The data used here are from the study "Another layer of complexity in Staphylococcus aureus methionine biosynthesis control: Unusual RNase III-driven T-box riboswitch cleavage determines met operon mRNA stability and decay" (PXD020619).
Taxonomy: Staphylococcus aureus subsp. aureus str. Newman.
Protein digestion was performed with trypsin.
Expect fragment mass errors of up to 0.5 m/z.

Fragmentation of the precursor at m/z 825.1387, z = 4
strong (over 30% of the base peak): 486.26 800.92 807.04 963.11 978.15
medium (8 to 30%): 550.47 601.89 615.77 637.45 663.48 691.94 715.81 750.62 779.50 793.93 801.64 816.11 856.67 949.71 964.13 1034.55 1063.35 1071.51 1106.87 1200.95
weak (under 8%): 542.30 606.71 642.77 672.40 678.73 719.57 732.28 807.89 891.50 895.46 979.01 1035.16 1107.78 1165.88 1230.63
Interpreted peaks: no assignments
Putative IDs: not identified
Observed mass: 3296.526 Da